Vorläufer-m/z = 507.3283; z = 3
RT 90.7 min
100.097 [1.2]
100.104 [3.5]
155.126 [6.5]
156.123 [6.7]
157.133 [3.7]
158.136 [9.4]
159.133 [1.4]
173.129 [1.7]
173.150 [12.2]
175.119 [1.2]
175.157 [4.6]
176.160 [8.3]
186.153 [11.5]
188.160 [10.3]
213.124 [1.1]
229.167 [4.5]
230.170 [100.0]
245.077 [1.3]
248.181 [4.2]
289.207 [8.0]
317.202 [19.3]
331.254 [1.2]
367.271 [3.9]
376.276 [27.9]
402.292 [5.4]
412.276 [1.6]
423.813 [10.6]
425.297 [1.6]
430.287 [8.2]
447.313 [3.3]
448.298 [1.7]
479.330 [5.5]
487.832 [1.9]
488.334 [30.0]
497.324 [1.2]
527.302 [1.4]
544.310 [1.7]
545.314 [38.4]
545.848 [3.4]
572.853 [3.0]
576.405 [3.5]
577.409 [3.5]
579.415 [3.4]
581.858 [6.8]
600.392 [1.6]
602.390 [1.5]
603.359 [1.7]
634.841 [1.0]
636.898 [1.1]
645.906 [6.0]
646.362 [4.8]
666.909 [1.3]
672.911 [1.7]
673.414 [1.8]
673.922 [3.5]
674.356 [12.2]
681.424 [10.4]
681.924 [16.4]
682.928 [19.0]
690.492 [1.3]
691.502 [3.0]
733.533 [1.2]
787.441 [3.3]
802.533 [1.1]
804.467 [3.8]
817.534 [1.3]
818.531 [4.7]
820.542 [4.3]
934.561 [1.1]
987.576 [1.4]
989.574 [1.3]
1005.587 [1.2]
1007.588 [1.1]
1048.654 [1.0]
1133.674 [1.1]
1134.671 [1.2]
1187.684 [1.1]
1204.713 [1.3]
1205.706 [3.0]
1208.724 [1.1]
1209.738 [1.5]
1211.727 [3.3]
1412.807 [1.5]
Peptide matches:
  (tmt)-SLDELK(tmt)K(tmt)	98%
Molecular formula: C60[13C]12H125N12[15N]3O19
Monoisotopic mass: 1518.9590 Da
Backbone bonds with an ion: 6 of 6
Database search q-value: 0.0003
Residues the ladder does not order: none
Annotated peaks: 230.170 cleaved tag, 289.207 a1, 317.202 b1, 367.271 y2++, 376.276 y1, 402.292 a2, 412.276 b2-H2O, 423.813 y3++, 430.287 b2, 479.330 y4-H2O++, 488.334 y4++, 527.302 b3-H2O, 545.314 b3, 545.848 y5++, 572.853 b6++, 600.392 int ELK(tmt), 602.390 y6++, 646.362 a4, 674.356 b4, 733.533 y2, 787.441 b5

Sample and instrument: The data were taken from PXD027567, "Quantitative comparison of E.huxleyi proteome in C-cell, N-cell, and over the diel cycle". The origin of the sample is Emiliania huxleyi. Proteins were digested with trypsin. Data were collected with HCD fragmentation on Q Exactive HF.